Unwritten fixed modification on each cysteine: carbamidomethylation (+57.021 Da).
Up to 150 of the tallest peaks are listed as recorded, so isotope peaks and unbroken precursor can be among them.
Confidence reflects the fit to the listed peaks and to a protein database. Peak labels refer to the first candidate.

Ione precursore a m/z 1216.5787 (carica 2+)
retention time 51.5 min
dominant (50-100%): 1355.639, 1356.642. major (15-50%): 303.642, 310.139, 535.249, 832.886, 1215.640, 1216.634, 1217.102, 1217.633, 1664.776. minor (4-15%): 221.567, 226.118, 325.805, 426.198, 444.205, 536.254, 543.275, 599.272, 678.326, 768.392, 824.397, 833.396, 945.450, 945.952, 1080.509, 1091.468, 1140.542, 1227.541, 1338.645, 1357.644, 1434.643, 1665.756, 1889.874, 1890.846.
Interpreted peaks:
1355.639 → y11
678.326 → y11 2+
1664.776 → y14
832.886 → y14 2+
1889.874 → y16
945.450 → y16 2+
444.205 → b5
543.275 → b6
768.392 → b8
426.198 → b5-H2O
226.118 → internal PQ
310.139 → internal PPD
535.249 → internal PQPPD
536.254 → internal PQPPD iso1
945.952 → y16 2+ iso1
1356.642 → y11 iso1
1357.644 → y11 iso2
Call: AVESGVPQPPDPPVQRDEEEEK
Certainty: toss-up
Measured neutral mass: 2431.143 Da

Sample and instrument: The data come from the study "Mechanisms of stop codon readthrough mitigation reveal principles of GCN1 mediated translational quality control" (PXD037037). Species listed for the study: Caenorhabditis elegans and Homo sapiens. Digestion was done with trypsin. Data were collected with HCD fragmentation on Q Exactive HF.